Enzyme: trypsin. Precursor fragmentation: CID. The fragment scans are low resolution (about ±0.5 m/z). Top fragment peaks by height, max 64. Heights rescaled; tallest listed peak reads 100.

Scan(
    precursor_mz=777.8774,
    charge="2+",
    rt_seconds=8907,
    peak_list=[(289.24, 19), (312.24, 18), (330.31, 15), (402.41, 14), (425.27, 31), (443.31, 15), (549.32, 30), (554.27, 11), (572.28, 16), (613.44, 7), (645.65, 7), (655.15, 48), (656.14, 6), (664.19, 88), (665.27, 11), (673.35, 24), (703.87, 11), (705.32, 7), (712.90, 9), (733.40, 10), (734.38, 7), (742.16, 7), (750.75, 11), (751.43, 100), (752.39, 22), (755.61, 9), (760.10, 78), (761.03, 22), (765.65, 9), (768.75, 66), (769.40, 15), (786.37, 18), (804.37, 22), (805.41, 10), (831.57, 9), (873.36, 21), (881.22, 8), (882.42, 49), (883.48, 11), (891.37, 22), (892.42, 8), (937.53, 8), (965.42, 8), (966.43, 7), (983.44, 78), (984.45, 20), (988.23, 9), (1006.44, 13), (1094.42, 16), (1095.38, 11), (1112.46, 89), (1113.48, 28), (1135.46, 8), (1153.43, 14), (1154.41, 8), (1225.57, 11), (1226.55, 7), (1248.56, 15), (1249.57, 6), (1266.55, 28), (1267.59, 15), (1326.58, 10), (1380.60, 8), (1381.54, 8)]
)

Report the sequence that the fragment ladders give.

The precursor, m/z 777.8774 with charge state 2+, has neutral mass 1553.740 Da.

The y series is read from the C-terminus and starts from water plus a proton (19.018):
y2 289.24: +270.22 = a gap, perhaps N + R
y4 549.32: +260.08 = a gap, perhaps E + M, or F + L/I, or L/I + M(+15.99), or P + Y
y5 664.19: +114.87 = D
y6 751.43: +87.24 = S
y7 882.42: +130.99 = M
y8 983.44: +101.02 = T
y9 1112.46: +129.02 = E
y10 1225.57: +113.11 = L/I
y11 1326.58: +101.01 = T
Gap from the last y ion to MH+: 228.17 = a gap, perhaps D + L/I, or E + V, or M + P, or N + N

The b series is read from the N-terminus and starts from a proton (1.007):
b ion 443.31: +442.30 = a gap (residues unknown)
b ion 572.28: +128.97 = E
b ion 673.35: +101.07 = T
b ion 804.37: +131.02 = M
b ion 891.37: +87.00 = S
b ion 1006.44: +115.07 = D
b ion 1153.43: +146.99 = F
b ion 1266.55: +113.12 = L/I
b ion 1380.60: +114.05 = N
Spacing between the final b ion and MH+ minus water: 156.14 = R

Result: [228.17 Da]TLETMSDFLNR, incomplete where a mass is shown. L = Leu or Ile.

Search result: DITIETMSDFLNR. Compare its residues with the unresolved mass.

- DI: calculated 228.111, observed 228.17
The peptide's calculated mass is 1553.740 Da.

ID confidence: very high, 99%
Marked peaks: [(289.24, "y2"), (549.32, "y4"), (664.19, "y5"), (751.43, "y6"), (882.42, "y7"), (983.44, "y8"), (1112.46, "y9"), (1225.57, "y10"), (613.44, "y10 2+"), (1326.58, "y11"), (443.31, "b4"), (572.28, "b5"), (673.35, "b6"), (804.37, "b7"), (891.37, "b8"), (1006.44, "b9"), (1153.43, "b10"), (1266.55, "b11"), (1380.60, "b12"), (733.40, "y6-H2O"), (965.42, "y8-H2O"), (312.24, "b3-H2O"), (425.27, "b4-H2O"), (554.27, "b5-H2O"), (786.37, "b7-H2O"), (873.36, "b8-H2O"), (1135.46, "b10-H2O"), (1248.56, "b11-H2O"), (768.75, "parent-H2O 2+"), (665.27, "y5 isotope"), (752.39, "y6 isotope"), (805.41, "b7 isotope"), (883.48, "y7 isotope"), (892.42, "b8 isotope"), (984.45, "y8 isotope"), (1113.48, "y9 isotope"), (1154.41, "b10 isotope"), (1226.55, "y10 isotope"), (1267.59, "b11 isotope"), (1381.54, "b12 isotope")]